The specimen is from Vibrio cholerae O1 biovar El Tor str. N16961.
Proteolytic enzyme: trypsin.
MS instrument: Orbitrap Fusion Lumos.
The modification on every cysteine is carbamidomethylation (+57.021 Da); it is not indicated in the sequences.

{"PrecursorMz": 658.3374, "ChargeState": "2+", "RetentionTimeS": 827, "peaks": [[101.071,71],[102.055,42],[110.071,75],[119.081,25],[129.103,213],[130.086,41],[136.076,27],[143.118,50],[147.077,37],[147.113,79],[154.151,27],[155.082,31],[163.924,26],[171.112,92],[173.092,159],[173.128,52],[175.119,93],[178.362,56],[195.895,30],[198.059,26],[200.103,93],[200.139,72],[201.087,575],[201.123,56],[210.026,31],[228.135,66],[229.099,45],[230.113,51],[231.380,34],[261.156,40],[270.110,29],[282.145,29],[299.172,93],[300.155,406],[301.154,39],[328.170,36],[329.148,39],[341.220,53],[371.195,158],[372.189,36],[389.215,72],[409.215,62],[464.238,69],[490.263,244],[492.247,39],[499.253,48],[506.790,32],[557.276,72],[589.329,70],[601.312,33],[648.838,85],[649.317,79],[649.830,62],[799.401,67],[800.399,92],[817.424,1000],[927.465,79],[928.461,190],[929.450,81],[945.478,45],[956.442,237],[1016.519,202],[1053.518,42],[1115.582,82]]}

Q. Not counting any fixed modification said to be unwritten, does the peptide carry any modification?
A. The answer is no.

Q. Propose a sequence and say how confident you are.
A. AEVAQPMVTQNK [99%]

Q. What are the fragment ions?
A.
* 817.42 = y7
* 201.09 = b2
* 300.16 = b3
* 490.26 = y4
* 129.10 = y1-H2O
* 1016.52 = y9
* 928.46 = y8-NH3
* 173.09 = a2
* 371.20 = b4
* 299.17 = internal VAQ
* 200.10 = internal AQ
* 171.11 = internal VA
* 800.40 = y7-NH3
* 1115.58 = y10
* 927.47 = b9
* 147.11 = y1
* 557.28 = internal PMVTQ
* 389.22 = y3
* 101.07 = imm Q
* 589.33 = y5
* 464.24 = y8-H2O 2+
* 409.22 = y7 2+
* 649.83 = precursor-NH3 2+
* 201.12 = internal VT
* 173.13 = internal VT-CO
* 230.11 = internal TQ
* 143.12 = internal VA-CO
* 499.25 = b5
* 229.10 = internal PM
* 945.48 = y8
* 102.06 = imm E
* 130.09 = y1-NH3
* 261.16 = y2
* 328.17 = internal PMV
* 372.19 = y3-NH3
* 282.15 = b3-H2O

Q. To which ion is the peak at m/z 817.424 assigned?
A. That's y7 at m/z 817.424, in other words the last 7 residues (PMVTQNK), charge 1+.

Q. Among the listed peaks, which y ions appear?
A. y1, y2, y3, y4, y5, y7, y8, y9 and y10.

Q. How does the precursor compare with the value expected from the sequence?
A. The m/z should be 658.3374 in theory, so the error is 0.0 ppm.

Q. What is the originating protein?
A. Lipoprotein (VC_0973, Q9KTC9), residues 232 to 243.